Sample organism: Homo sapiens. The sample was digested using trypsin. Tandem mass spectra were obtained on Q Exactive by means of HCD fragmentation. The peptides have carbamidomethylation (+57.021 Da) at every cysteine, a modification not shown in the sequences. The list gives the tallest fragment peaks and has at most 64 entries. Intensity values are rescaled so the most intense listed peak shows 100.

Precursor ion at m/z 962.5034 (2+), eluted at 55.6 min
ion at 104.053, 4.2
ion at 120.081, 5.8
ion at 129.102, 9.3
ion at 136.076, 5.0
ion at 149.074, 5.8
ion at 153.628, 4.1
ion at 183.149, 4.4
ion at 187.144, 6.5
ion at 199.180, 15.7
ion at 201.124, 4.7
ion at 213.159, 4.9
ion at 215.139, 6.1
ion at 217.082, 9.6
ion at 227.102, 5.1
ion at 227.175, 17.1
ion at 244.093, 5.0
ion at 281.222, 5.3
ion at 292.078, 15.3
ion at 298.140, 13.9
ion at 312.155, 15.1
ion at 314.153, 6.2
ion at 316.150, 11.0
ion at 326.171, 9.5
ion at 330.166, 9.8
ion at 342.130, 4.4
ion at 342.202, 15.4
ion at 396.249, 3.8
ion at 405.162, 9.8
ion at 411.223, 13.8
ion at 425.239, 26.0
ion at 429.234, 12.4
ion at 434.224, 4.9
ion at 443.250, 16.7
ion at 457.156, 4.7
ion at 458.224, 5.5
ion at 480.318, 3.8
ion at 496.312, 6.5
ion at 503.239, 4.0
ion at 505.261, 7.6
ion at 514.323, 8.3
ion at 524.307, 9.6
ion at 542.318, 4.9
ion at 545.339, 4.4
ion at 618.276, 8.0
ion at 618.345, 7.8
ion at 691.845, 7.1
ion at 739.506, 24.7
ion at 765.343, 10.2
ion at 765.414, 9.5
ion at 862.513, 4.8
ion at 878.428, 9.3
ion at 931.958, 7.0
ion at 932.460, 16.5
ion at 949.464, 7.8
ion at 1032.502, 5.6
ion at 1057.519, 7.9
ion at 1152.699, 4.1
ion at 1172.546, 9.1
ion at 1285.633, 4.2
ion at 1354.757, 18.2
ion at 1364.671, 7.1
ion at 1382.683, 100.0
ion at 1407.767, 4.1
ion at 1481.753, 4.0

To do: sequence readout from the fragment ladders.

Precursor m/z 962.5034 at 2+ works out to 1922.992 Da neutral mass.

y series (read from the C-terminus; start 19.018, water plus a proton):
y? 434.224: +415.206 = a gap of unknown composition
y? 505.261: +71.037 = A
y? 618.345: +113.084 = L/I
y? 765.414: +147.069 = F
y? 1057.519: +292.105 = possibly E + Y
y? 1172.546: +115.027 = D
y? 1285.633: +113.087 = L/I
y? 1382.683: +97.050 = P
y? 1481.753: +99.070 = V
Interval from the last y ion to the full peptide (MH+): 442.25 = a gap of unknown composition

b ladder, read from the N-terminal end, beginning with a proton (1.007):
b2 227.175: +226.168 = tentatively L/I + L/I
b3 342.202: +115.027 = D
b4 443.250: +101.048 = T
b5 542.318: +99.068 = V

From these steps alone: (226.168 Da)DTVPLD(292.105 Da)FLA(415.206 Da). Any L could be I.

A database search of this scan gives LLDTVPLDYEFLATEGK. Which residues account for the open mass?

226.168 Da is LL, whose residues add up to 226.168.
292.105 Da is YE, whose residues add up to 292.106.
415.206 Da is TEGK, whose residues add up to 415.207.
Whole peptide: calculated 1922.988 Da, measured 1922.992.

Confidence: high
Assigned peaks:
- immonium F, 120.081
- y1-H2O, 129.102
- immonium Y, 136.076
- a2, 199.180
- TV internal, 201.124
- DT internal, 217.082
- b2, 227.175
- y3-NH3, 316.150
- PLD internal, 326.171
- b3, 342.202
- b4-H2O, 425.239
- LDTV internal, 429.234
- y4, 434.224
- b4, 443.250
- y5, 505.261
- a5, 514.323
- b5-H2O, 524.307
- b5, 542.318
- PLDYE internal, 618.276
- y6, 618.345
- y12++, 691.845
- PLDYEF internal, 765.343
- y7, 765.414
- y9, 1057.519
- y10, 1172.546
- y11, 1285.633
- y12-H2O, 1364.671
- y12, 1382.683
- y13, 1481.753
Apparently also in the isolation window: TLDQISDADNIPGLLVLK, charge 2, m/z 963.04; its peaks: b2 215.139, b3 330.166, b4 458.224, y7 739.506, y11 1152.699, y13 1354.757